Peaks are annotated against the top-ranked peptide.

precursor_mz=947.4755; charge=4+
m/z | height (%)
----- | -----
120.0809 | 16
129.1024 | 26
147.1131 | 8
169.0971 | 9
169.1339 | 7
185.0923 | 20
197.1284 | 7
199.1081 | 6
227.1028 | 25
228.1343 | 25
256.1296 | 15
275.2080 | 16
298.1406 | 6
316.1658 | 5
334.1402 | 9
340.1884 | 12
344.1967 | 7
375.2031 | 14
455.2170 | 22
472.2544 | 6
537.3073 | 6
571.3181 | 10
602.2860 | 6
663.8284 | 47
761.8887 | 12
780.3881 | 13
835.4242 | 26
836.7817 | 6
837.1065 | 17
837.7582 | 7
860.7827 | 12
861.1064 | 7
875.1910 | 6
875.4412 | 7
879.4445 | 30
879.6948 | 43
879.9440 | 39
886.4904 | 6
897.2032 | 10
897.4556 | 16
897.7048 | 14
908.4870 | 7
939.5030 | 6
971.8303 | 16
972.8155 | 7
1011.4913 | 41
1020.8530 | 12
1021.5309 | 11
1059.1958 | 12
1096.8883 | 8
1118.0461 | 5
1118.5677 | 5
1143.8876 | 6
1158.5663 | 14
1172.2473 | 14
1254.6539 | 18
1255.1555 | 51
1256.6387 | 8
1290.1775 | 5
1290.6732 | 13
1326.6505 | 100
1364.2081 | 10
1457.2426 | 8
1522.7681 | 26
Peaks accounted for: 147.1131: y1; 275.2080: y2; 537.3073: y4; 780.3881: y7; 908.4870: y8; 1254.6539: y23 2+; 836.7817: y23 3+; 1290.1775: y24 2+; 129.1024: y1-H2O; 185.0923: b2-H2O; 256.1296: b3-H2O; 120.0809: Imm-F; 1255.1555: y23 2+ 13C; 1290.6732: y24 2+ 13C
Plausible peptides:
1. TTAPEIDFGEFAPATYAEWREAAVAALKGADFDKK [possible]
Measured neutral mass: 3785.873 Da

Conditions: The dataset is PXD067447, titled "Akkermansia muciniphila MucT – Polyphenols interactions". The sample is from Akkermansia muciniphila ATCC BAA-835. Experimental condition: strain: MucT (ATCC BAA-835); material: cells; medium: basal medium; treatment: vehicle control; time: 21 h. Protease: trypsin. The measurements used Orbitrap Exploris 480 as the mass spectrometer and HCD for fragmentation.